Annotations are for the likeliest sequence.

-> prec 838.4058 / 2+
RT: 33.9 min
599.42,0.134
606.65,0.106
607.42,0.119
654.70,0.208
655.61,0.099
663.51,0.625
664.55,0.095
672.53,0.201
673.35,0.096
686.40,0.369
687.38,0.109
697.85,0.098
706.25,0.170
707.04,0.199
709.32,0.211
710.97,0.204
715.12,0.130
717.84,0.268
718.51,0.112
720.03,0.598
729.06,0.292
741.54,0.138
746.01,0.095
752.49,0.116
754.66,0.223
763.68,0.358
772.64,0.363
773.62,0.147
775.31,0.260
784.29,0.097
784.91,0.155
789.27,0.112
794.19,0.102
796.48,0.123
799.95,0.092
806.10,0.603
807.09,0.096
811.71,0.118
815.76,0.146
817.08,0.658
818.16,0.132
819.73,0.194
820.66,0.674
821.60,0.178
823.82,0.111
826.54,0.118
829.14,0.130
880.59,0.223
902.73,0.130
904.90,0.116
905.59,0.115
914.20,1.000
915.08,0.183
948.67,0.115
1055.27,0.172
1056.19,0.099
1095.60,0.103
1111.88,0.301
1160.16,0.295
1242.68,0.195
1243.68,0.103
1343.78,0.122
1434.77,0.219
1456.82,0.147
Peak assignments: 796.48 y8; 1434.77 y13; 752.49 b6; 880.59 b7; 1095.60 b10; 1242.68 b11; 1343.78 b12; 1456.82 b13; 772.64 b14++; 1243.68 b11 isotope
Peptide call: LQPHEFQGGTFTISN
Conf.: 99%
Mods: none; Bonds covered: 8 of 14; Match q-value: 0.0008; Protein match: Dihydrolipoyllysine-residue acetyltransferase component of pyruvate dehydrogenase complex, mitochondrial (DLAT, P10515); Taxon: Homo sapiens; Order not shown by the fragments: L1-Q2, P3-F6, G8-T10

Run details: The sample derives from Homo sapiens. CARPID: dCasRx-guided biotin ligase labelling of lncRNA-proximal proteins in HEK293T cells, streptavidin enrichment of biotinylated proteins, digestion and quantitative LC-MS/MS. Recorded for this sample: strain: HEK293T; material: cells; treatment: bait: MALAT1-targeting guide RNA; method: CARPID proximity labelling, LC-MS/MS. Protease: trypsin. The fragment scans are low resolution (about ±0.5 m/z).